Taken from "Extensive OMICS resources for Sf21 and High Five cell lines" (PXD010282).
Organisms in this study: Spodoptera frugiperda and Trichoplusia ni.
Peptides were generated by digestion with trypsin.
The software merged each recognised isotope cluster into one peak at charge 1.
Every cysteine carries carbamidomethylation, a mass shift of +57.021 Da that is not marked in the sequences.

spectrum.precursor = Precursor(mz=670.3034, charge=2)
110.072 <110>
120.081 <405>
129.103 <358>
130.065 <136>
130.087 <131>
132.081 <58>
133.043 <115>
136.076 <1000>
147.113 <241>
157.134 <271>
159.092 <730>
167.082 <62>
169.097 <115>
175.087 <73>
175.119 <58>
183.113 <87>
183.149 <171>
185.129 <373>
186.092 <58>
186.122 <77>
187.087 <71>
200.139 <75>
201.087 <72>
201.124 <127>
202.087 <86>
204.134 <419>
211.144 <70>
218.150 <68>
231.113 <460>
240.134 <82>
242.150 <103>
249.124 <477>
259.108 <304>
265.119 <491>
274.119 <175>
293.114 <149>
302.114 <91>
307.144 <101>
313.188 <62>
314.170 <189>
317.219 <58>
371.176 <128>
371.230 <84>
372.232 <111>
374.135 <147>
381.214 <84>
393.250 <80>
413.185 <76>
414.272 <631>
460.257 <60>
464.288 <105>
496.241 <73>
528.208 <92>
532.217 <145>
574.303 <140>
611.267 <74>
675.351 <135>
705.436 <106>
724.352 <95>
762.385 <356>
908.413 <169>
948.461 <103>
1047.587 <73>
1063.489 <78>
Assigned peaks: 147.113 y1; 204.134 y2; 317.219 y3; 414.272 y4; 574.303 y5; 675.351 y6; 762.385 y7; 948.461 y8; 1063.489 y9; 129.103 y1-H2O; 130.087 y1-NH3; 186.122 y2-H2O; 259.108 b2-H2O; 374.135 b3-H2O; 249.124 a2; 371.176 int CPI; 120.081 immonium F; 133.043 immonium C(cam); 159.092 immonium W
Possible identities:
#1 EFDWSTCPIGK, 99%
Chemical formula: C60H86N14O19S
Theoretical neutral mass: 1338.5914 Da
Precursor error: +0.6 ppm
Share of listed intensity explained: 44%
Bonds covered: 9 of 10
Order not fixed by the main ion series: E1-F2